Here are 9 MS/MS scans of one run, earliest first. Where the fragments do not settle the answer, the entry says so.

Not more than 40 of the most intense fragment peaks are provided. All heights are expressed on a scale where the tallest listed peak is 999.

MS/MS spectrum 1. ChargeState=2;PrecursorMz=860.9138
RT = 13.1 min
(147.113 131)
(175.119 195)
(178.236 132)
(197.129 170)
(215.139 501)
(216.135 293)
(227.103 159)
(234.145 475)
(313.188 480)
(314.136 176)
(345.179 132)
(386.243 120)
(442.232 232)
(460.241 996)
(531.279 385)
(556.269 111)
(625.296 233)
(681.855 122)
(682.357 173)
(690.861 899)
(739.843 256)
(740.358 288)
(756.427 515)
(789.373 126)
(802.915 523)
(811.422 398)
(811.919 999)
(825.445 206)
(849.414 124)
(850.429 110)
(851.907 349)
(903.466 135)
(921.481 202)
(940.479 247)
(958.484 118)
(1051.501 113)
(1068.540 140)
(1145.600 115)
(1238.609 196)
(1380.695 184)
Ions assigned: y1 147.11 | y2 234.15 | y4 460.24 | y5 531.28 | y7 756.43 | y13++ 739.84 | y2-H2O 216.14 | y3-H2O 345.18 | y4-H2O 442.23 | y8-H3PO4 825.45 | y9-H3PO4 940.48 | y10-H3PO4 1068.54 | y13-H3PO4++ 690.86 | a2 215.14 | prec-H3PO4++ 811.92 | prec-H2O++ 851.91 | internal PE 227.10 | internal PSK 313.19 | internal PES 314.14 | internal PSKQD 556.27
Peptide matches:
* ELPSKQDS[Phospho]PKAPESK - 0.95
* ELPS[Phospho]KQDSPKAPESK - 0.05
Chemical formula: C70H118N19O29P
Error: +2.9 ppm
From protein: Protein piccolo (Pclo, Q9QYX7)
Location: 629-643
Measured neutral mass: 1719.813 Da

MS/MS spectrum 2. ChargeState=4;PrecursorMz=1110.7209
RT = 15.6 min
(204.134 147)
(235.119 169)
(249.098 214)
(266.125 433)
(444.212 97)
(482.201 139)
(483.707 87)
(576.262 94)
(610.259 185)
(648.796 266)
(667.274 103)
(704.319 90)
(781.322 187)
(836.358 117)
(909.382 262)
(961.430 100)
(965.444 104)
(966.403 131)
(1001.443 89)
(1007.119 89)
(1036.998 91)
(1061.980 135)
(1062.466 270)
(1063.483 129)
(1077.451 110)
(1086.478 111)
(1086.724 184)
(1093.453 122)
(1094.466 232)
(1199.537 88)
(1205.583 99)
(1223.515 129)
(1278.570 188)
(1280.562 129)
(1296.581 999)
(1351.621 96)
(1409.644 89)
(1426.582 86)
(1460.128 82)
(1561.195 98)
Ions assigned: y2 204.13 | y5 576.26 | y6 704.32 | y8 961.43 | y9 1062.47 | y10 1199.54 | y11 1296.58 | y11++ 648.80 | y12 1409.64 | b2 266.13 | b4 482.20 | b5 610.26 | b6 667.27 | b7 781.32 | b8 909.38 | b9 966.40 | b9++ 483.71 | b10 1094.47 | b11 1223.52 | y4-NH3 444.21 | y11-H2O 1278.57 | y17-H3PO4++ 965.44 | b2-NH3 249.10 | b10-NH3 1077.45 | internal PH 235.12
Peptide matches:
* HQSEQGNQGQESDSEAEGEDKAAGS[Phospho]KEHIPHTEQQDQEGK - 0.55
* HQSEQGNQGQESDS[Phospho]EAEGEDKAAGSKEHIPHTEQQDQEGK - 0.20
* HQSEQGNQGQES[Phospho]DSEAEGEDKAAGSKEHIPHTEQQDQEGK - 0.15
From protein: SPARC-like protein 1 (Sparcl1, P70663)
Location: 259-298
Measured neutral mass: 4438.854 Da

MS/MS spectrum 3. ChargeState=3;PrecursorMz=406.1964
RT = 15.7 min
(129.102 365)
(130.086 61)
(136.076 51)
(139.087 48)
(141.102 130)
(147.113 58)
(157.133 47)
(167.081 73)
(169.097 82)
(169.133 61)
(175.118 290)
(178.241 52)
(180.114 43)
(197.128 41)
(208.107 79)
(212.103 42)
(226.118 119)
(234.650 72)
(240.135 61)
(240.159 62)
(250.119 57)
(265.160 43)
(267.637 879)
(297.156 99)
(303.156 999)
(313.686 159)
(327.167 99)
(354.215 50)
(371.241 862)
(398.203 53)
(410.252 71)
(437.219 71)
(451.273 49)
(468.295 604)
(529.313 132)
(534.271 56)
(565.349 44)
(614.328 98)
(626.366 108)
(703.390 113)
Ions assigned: y1 175.12 | y3 371.24 | y4 468.30 | y4++ 234.65 | y5 565.35 | b2 169.10 | b3 297.16 | b4 398.20 | y3-NH3 354.22 | y4-NH3 451.27 | a2 141.10 | internal PQT 327.17
Peptide matches:
* APQTSS[Phospho]PPPVR - 0.70
* APQTS[Phospho]SPPPVR - 0.25
From protein: Serine/arginine repetitive matrix protein 1 (Srrm1, Q52KI8)
Location: 709-719
Measured neutral mass: 1215.567 Da

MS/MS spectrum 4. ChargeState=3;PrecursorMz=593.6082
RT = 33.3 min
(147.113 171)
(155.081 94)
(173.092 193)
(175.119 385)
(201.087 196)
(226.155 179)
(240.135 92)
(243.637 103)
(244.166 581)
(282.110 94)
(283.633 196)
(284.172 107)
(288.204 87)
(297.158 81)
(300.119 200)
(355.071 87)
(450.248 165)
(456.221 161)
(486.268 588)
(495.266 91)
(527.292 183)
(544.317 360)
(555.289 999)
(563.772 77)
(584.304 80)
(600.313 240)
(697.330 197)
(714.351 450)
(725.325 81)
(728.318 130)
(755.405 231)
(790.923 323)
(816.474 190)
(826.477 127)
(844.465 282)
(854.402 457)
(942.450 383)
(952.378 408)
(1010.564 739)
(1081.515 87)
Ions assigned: y1 175.12 | y4 486.27 | y4++ 243.64 | y5 600.31 | y6 714.35 | y10++ 563.77 | b8 952.38 | y6-NH3 697.33 | b4-H3PO4 456.22 | b5-H3PO4 555.29 | b8-H3PO4 854.40 | b10-H3PO4 1081.52 | internal PSD-H2O 282.11 | internal PSD 300.12
Peptide matches:
* RTES[Phospho]VPSDINNPVDR - 0.80
* RT[Phospho]ESVPSDINNPVDR - 0.15
From protein: Kinase suppressor of Ras 1 (Ksr1, Q61097)
Location: 389-403
Measured neutral mass: 1777.803 Da

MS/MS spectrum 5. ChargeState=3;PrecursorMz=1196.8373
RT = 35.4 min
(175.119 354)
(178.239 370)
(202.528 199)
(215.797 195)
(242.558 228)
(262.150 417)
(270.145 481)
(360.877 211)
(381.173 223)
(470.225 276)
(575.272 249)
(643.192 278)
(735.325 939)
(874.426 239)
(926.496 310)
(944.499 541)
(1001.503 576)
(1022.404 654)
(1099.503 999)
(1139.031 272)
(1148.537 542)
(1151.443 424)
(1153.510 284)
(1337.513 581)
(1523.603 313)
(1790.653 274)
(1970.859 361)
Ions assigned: y1 175.12 | y2 262.15 | y7 735.33 | y10 1022.40 | y11 1151.44 | y13 1337.51 | y15 1523.60 | b6 575.27 | b9 944.50 | b9-H2O 926.50 | internal PTA 270.15 | internal PTAAE 470.23
Peptide matches:
* LSESSALKQPAT[Phospho]PTAAESSEGEGEEGDDGGETESR - 0.65
* LSESSALKQPATPTAAESS[Phospho]EGEGEEGDDGGETESR - 0.10
* LSESSALKQPATPTAAES[Phospho]SEGEGEEGDDGGETESR - 0.05
* LSESSALKQPATPT[Phospho]AAESSEGEGEEGDDGGETESR - 0.05
From protein: ATPase WRNIP1 (Wrnip1, Q91XU0)
Location: 74-108
Measured neutral mass: 3587.490 Da

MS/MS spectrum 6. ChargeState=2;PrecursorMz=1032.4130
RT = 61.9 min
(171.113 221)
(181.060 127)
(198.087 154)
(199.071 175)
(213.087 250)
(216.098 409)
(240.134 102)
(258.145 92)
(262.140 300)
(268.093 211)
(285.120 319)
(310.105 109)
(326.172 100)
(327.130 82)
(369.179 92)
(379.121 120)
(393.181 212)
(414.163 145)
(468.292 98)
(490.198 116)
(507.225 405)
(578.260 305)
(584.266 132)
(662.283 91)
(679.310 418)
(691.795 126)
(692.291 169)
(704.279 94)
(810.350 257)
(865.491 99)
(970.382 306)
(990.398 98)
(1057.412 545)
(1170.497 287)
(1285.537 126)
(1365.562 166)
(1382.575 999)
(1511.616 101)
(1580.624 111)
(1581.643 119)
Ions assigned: y2 262.14 | y3 393.18 | y4 507.23 | y5 578.26 | y6 679.31 | y7 810.35 | y8 970.38 | y9 1057.41 | y10 1170.50 | y12 1382.58 | y12++ 691.80 | y13 1511.62 | b2 171.11 | b3 258.15 | y4-NH3 490.20 | y6-NH3 662.28 | y12-NH3 1365.56 | b3-H2O 240.13 | b4-NH3 369.18 | b6-H3PO4 584.27 | internal SQ-H2O 198.09 | internal PD 213.09 | internal SQ 216.10 | internal PDL 326.17 | internal PDLSC[Carbamidomethyl]M 704.28 | y12++ iso1 692.29
Peptide matches:
* GISQS[Phospho]EPDLSC[Carbamidomethyl]MTANMDK - 0.95
Chemical formula: C78H131N22O35PS3
Error: +3.3 ppm
From protein: Voltage-dependent R-type calcium channel subunit alpha-1E (Cacna1e, Q61290)
Location: 1047-1064
Measured neutral mass: 2062.811 Da

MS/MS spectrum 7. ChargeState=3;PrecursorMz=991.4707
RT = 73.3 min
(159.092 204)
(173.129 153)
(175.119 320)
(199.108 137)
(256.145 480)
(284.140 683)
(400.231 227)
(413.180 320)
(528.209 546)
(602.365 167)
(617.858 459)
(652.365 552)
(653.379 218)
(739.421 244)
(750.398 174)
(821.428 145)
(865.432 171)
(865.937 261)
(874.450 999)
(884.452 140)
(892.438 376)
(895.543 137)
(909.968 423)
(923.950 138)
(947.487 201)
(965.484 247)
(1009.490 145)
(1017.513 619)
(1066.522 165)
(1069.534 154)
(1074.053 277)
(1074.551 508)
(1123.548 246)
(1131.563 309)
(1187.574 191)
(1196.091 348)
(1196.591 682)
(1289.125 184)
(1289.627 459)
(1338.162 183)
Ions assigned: y1 175.12 | y4 400.23 | y6 653.38 | y11++ 617.86 | y19++ 1066.52 | y7-NH3 750.40 | y12-H3PO4++ 652.37 | y16-H3PO4++ 874.45 | y17-H3PO4++ 909.97 | y19-H3PO4++ 1017.51 | y20-H3PO4++ 1074.05 | y21-H3PO4++ 1131.56 | y22-H3PO4++ 1196.09 | y23-H3PO4++ 1289.13 | a2 173.13 | internal PT 199.11 | internal PW-CO 256.15 | internal PW 284.14 | internal PWE 413.18 | internal PWED 528.21 | imm(W) 159.09 | y20-H3PO4++ iso1 1074.55 | y22-H3PO4++ iso1 1196.59 | y23-H3PO4++ iso1 1289.63
Peptide matches:
* LSPWEDLSQAPTMDS[Phospho]PLEKNPRPAGR - 0.90
Chemical formula: C125H199N36O44PS
Error: +0.1 ppm
From protein: Phospholipid phosphatase-related protein type 2 (Plppr2, Q8VCY8)
Location: 298-323
Measured neutral mass: 2971.390 Da

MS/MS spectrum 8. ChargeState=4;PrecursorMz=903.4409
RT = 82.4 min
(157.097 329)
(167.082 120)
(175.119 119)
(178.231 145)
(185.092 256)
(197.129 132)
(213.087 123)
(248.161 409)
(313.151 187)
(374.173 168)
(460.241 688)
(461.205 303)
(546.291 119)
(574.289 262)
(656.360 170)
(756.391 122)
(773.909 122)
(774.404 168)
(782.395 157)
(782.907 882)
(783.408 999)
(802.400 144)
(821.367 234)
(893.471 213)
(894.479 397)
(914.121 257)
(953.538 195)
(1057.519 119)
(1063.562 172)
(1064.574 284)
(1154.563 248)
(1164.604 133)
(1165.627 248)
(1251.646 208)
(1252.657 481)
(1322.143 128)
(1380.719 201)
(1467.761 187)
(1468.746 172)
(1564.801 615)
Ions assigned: y2 248.16 | y4 460.24 | y6 656.36 | y10 1057.52 | y11 1154.56 | y23+++ 802.40 | b2 185.09 | b4 461.21 | b5 574.29 | b7 774.40 | b2-H2O 167.08 | b7-H2O 756.39 | a2 157.10 | a5 546.29 | internal SAPG 313.15 | internal PFE 374.17
Peptide matches:
* SPFEIISPPAS[Phospho]PPEMTGQRVPSAPGQESPVPDTK - 0.70
* SPFEIISPPASPPEMT[Phospho]GQRVPSAPGQESPVPDTK - 0.05
* SPFEIISPPASPPEMTGQRVPS[Phospho]APGQESPVPDTK - 0.05
* SPFEIIS[Phospho]PPASPPEMTGQRVPSAPGQESPVPDTK - 0.05
From protein: Microtubule-associated protein 1A (Map1a, Q9QYR6)
Location: 1762-1795
Measured neutral mass: 3609.734 Da

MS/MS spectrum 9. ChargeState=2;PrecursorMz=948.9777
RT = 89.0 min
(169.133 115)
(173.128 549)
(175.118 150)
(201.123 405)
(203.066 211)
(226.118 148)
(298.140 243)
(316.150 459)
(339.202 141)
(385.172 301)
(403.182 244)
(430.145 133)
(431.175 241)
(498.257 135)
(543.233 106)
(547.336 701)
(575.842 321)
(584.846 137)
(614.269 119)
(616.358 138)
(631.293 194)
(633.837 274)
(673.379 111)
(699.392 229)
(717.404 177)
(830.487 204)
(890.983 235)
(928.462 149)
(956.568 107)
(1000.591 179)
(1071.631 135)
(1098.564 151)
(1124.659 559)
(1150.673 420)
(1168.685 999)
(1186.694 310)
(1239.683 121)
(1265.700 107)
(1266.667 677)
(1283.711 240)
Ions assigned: y1 175.12 | y4 547.34 | y7 928.46 | y9 1098.56 | y11 1266.67 | y11++ 633.84 | b2 201.12 | b3 316.15 | b4 403.18 | b6 631.29 | y5-H3PO4 616.36 | y6-H3PO4 717.40 | y7-H3PO4 830.49 | y9-H3PO4 1000.59 | y10-H3PO4 1071.63 | y11-H3PO4 1168.69 | y11-H3PO4++ 584.85 | y12-H3PO4 1283.71 | b3-H2O 298.14 | b4-H2O 385.17 | b5-H2O 498.26 | a2 173.13 | internal DS 203.07 | internal PAG 226.12 | internal PAGL 339.20 | internal DSLD 431.18
Peptide matches:
* SLDSLDPAGLLTS[Phospho]PKFR - 0.99
Chemical formula: C81H134N21O29P
Error: +0.8 ppm
From protein: Disks large-associated protein 1 (Dlgap1, Q9D415)
Location: 425-441
Measured neutral mass: 1895.941 Da

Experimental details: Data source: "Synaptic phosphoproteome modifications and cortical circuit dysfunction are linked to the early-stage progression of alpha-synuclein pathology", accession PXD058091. The sample was obtained from Mus musculus. Mice were injected in the cortex or striatum with mouse alpha-synuclein preformed fibrils (PFFs) or monomeric alpha-synuclein as control to model early synucleinopathy. Phosphoproteomics of sensorimotor cortex homogenates 3 months post-injection compares PFF- versus monomer-injected animals for each injection site. Digestion: trypsin. Setup: Orbitrap Fusion Lumos, HCD.